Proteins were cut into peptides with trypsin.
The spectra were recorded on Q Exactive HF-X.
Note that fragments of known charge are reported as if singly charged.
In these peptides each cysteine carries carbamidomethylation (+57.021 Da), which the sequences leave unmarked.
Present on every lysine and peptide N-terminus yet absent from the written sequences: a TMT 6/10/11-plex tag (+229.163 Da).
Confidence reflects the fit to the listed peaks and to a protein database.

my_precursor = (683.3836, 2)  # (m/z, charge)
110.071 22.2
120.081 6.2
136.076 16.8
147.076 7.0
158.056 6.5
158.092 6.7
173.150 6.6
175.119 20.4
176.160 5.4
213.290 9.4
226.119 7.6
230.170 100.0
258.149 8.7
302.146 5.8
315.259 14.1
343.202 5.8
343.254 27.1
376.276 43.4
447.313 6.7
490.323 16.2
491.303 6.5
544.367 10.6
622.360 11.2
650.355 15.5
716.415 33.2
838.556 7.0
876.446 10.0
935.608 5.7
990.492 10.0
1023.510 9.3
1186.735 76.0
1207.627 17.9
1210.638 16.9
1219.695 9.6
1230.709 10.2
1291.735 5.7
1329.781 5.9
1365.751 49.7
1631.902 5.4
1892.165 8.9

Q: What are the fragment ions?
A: 376.276: y1, 491.303: y2, 716.415: y4, 876.446: y5, 1023.510: y6, 343.254: b1, 490.323: b2, 650.355: b3, 990.492: b6, 315.259: a1, 622.360: a3, 120.081: F immonium, 230.170: tag ion

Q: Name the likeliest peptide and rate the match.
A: LFCPQDK
Chance of being right: 98%